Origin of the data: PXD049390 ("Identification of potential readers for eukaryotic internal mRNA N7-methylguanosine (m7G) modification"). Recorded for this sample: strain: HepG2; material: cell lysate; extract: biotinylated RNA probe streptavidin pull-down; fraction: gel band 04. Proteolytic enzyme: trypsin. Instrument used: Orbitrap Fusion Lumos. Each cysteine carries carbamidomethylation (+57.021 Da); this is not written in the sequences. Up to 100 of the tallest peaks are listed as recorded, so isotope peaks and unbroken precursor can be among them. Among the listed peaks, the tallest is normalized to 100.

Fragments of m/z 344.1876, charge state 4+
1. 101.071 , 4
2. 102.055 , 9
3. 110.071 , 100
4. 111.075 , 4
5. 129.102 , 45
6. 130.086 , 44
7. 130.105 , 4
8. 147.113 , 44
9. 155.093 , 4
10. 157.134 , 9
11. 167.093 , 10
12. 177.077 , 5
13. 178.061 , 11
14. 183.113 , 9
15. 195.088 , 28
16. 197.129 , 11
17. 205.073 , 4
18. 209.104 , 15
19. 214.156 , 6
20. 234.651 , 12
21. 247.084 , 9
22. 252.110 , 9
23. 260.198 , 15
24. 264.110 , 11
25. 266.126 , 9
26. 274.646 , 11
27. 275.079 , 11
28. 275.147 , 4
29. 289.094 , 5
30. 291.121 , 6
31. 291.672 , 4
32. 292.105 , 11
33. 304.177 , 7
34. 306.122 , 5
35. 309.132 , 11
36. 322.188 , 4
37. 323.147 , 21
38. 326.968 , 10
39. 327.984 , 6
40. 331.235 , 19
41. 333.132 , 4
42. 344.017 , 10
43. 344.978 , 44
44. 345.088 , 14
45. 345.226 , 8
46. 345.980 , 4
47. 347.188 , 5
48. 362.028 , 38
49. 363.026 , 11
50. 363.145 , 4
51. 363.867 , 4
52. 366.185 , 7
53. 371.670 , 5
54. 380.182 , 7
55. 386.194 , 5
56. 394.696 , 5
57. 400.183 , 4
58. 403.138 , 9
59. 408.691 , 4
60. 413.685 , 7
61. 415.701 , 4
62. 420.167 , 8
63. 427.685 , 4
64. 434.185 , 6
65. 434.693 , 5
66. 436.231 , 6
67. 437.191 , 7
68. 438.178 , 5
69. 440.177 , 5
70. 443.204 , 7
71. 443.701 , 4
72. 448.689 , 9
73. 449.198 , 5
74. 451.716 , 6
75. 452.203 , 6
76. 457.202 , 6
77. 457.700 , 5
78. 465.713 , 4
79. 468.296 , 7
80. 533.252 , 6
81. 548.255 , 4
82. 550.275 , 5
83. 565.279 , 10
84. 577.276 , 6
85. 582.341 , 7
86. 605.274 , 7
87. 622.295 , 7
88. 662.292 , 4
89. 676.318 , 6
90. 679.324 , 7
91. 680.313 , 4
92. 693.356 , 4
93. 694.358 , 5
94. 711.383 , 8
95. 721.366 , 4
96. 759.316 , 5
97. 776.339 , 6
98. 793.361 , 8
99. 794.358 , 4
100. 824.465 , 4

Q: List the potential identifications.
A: LNGHQLENHALK
Confidence in the match: very strong, 99%

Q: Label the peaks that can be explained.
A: immonium H (110.071); y1-H2O (129.102); y1 (147.113); y1-NH3 (130.086); int(GHQ) (323.147); y3 (331.235); y2 (260.198); y4^2+ (234.651); int(NGH) (309.132); immonium E (102.055); y6 (711.383); y4 (468.296); y5 (582.341); int(NGHQ) (437.191); b5-NH3 (533.252); int(GHQL) (436.231); y6-H2O^2+ (347.188); y6-NH3 (694.358); b5 (550.275); y9^3+ (363.867); y7 (824.465); y5^2+ (291.672); immonium H 13C (111.075); y1-H2O 13C (130.105); immonium Q (101.071); int(HAL) (322.188)

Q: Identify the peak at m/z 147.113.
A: Ion y1 is the peak at m/z 147.113: the last residue (K), charge 1+.

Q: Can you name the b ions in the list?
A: b5.

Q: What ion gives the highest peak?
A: m/z 110.071, ion immonium H, the immonium ion of histidine.